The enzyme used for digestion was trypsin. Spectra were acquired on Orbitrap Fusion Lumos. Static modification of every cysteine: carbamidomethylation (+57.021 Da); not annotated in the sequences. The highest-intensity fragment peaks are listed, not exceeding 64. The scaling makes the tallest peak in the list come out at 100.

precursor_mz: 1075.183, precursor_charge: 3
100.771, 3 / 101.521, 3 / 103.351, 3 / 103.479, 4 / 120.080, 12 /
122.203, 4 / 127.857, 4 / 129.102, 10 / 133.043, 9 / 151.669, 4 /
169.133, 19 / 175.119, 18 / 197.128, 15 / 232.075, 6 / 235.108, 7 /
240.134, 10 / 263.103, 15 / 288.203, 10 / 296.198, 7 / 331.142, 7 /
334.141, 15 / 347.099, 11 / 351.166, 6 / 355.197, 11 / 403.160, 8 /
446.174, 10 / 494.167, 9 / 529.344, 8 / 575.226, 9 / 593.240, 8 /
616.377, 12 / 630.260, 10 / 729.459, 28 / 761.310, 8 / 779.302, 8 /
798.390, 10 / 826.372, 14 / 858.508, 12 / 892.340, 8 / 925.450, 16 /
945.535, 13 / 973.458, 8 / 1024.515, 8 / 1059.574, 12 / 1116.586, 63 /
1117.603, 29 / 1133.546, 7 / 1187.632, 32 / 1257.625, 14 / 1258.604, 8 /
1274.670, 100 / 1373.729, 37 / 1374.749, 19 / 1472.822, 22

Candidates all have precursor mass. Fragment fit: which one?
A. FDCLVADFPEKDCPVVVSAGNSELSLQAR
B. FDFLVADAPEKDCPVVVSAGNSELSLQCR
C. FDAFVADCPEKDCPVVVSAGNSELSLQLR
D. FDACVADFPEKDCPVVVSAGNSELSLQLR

D
For the b and y ions, the match counts are 2 for A, 2 for B, 15 for C and 18 for D.

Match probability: 99%
Identified fragments: {"imm(F)": 120.080, "imm(C(cam))": 133.043, "PV-CO internal": 169.133, "y1+": 175.119, "PV internal": 197.128, "AC internal": 232.075, "a2+": 235.108, "b2+": 263.103, "y2+": 288.203, "PVV internal": 296.198, "ACV internal": 331.142, "b3+": 334.141, "DAC internal": 347.099, "PEK internal": 355.197, "b4+": 494.167, "y4+": 529.344, "b5-H2O+": 575.226, "b5+": 593.240, "y5+": 616.377, "y6+": 729.459, "b7+": 779.302, "y7+": 858.508, "y8+": 945.535, "y9+": 1059.574, "y10+": 1116.586, "y11+": 1187.632, "y12-NH3+": 1257.625, "y12+": 1274.670, "y13+": 1373.729, "y14+": 1472.822}